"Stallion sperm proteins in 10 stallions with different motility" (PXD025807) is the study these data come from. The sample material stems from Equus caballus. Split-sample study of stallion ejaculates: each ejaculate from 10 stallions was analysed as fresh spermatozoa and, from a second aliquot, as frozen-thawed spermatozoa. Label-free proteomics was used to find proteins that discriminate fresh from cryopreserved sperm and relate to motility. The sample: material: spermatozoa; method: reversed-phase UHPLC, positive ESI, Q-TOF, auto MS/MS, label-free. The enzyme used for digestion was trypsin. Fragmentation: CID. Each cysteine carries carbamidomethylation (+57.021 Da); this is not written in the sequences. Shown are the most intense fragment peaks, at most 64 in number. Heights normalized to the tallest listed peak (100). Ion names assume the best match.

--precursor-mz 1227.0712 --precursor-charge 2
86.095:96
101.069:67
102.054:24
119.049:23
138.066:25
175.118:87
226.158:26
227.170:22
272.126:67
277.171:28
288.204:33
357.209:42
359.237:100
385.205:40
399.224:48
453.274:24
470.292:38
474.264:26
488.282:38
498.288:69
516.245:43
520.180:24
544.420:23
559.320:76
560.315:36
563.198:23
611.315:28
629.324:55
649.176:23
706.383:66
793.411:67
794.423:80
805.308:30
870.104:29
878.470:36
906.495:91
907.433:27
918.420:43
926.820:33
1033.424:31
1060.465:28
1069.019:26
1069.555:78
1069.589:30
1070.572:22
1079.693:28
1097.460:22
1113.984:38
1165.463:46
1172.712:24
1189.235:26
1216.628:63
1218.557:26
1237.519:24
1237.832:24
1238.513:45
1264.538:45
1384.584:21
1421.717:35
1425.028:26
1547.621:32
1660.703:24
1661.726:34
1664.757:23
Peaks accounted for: 175.118 is y1 | 288.204 is y2 | 359.237 is y3 | 488.282 is y4 | 559.320 is y5 | 706.383 is y6 | 793.411 is y7 | 906.495 is y8 | 1069.555 is y9 | 1216.628 is y10 | 1664.757 is y14 | 1113.984 is y19++ | 227.170 is b2 | 399.224 is b4 | 498.288 is b5 | 629.324 is b6 | 918.420 is b8 | 1033.424 is b9 | 1237.519 is b11 | 1384.584 is b12 | 1547.621 is b13 | 1660.703 is b14 | 611.315 is b6-H2O | 470.292 is a5 | 1218.557 is p-NH3++ | 385.205 is int(LGDV) | 86.095 is immonium L/I | 102.054 is immonium E
Sequence: LLGDVMCEDGFFYLSFAEALR
How sure: 0.99
Calculated monoisotopic mass: 2452.1443 Da | Precursor error: -6.7 ppm | Matched intensity: 54% | Bonds covered: 17 of 20 | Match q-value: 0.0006 | Protein: L-amino-acid oxidase (IL4I1, A0A5F5PJ15) | Location: 250-270 | Taxon: Equus caballus | Residues the ladder does not order: G3-D4, G10-F11